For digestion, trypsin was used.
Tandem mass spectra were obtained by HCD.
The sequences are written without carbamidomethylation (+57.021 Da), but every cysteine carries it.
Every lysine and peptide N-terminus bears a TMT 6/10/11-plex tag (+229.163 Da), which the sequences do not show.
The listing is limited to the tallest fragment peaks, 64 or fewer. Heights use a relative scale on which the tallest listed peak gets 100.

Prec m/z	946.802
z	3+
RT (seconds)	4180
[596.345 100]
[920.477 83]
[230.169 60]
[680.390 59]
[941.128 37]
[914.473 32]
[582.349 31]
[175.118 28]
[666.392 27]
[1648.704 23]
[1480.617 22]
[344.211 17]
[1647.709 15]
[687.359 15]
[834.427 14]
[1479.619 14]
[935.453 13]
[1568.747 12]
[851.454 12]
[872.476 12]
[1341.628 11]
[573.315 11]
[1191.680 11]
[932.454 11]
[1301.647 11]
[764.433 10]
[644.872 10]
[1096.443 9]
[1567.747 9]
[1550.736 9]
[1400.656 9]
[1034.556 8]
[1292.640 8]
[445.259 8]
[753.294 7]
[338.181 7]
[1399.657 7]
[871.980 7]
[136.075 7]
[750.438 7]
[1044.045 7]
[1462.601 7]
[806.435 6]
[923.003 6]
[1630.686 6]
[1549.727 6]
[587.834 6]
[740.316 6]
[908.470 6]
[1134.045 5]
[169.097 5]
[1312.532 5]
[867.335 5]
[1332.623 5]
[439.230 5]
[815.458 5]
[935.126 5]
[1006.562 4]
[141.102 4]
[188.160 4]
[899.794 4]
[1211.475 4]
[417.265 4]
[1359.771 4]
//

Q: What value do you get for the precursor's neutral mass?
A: Result 2837.384 Da; calc: (m/z − 1.00728) × 3.

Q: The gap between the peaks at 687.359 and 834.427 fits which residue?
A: gap=147.068; residue=phenylalanine (F); residue mass=147.068

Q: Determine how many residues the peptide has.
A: Number of residues: 20.

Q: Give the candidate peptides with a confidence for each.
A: NTQNFKPAPATNTQNY[Phospho]ATYR
Conf.: probable, 95%
Next best: none in contention

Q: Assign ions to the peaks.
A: 136.075 [immonium Y] | 141.102 [int. PA-28] | 169.097 [int. PA] | 175.118 [y1] | 230.169 [cleaved tag] | 338.181 [y2] | 344.211 [b1] | 417.265 [a2] | 439.230 [y3] | 445.259 [b2] | 573.315 [b3] | 587.834 [b6-17^2+] | 596.345 [b6^2+] | 644.872 [b7^2+] | 680.390 [b8^2+] | 687.359 [b4] | 740.316 [y12^2+] | 753.294 [y5] | 764.433 [b10^2+] | 806.435 [a5] | 834.427 [b5] | 867.335 [y6] | 871.980 [b12^2+] | 872.476 [b12^2+ isotope] | 941.128 [prec-17^3+] | 1034.556 [b15-18^2+] | 1096.443 [y8] | 1191.680 [b6] | 1359.771 [b8] | 1462.601 [y12-17] | 1479.619 [y12] | 1480.617 [y12 isotope] | 1630.686 [y14-17] | 1647.709 [y14] | 1648.704 [y14 isotope]

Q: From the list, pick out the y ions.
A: y1, y2, y3, y5, y6, y8, y12 and y14.